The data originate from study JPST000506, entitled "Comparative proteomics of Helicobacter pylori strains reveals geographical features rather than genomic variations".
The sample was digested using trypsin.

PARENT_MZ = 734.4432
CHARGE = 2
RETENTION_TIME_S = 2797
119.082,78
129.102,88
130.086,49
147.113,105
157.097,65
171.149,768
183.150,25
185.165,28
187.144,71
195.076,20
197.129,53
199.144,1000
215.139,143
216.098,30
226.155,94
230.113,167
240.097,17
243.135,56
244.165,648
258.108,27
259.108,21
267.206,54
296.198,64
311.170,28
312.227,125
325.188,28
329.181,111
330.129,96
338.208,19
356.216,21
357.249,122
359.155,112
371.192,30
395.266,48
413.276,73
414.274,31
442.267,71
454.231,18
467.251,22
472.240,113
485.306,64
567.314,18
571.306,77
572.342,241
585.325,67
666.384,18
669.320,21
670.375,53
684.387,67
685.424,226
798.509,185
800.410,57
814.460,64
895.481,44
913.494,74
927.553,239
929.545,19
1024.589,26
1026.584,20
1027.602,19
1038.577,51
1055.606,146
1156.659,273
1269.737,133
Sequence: VVITQEILSQLPK [confident, 99%]
Formula: C67H118N16O20; Mass error: +0.7 ppm; Matched intensity: 84%; Backbone bonds with an ion: 11 of 12; Precursor neutral mass: 1466.872 Da; Residues the ladder does not order: none
Ions assigned:
y1-18 129.102
y1-17 130.086
y1 147.113
a2 171.149
internal-IT-28 187.144
internal-IT-18 197.129
b2 199.144
internal-IT 215.139
internal-SQ 216.098
y2-18 226.155
internal-TQ 230.113
internal-QE-18 240.097
internal-EI 243.135
y2 244.165
internal-QE 258.108
internal-LSQ-18 311.170
b3 312.227
internal-LSQ 329.181
internal-EIL-18 338.208
internal-EIL 356.216
y3 357.249
internal-TQE 359.155
internal-QEI 371.192
b4-18 395.266
b4 413.276
b4 iso1 414.274
internal-VITQ 442.267
internal-ITQE 472.240
y4 485.306
y5 572.342
b6 670.375
y6 685.424
y7 798.509
y8 927.553
y9-17 1038.577
y9 1055.606
y10 1156.659
y11 1269.737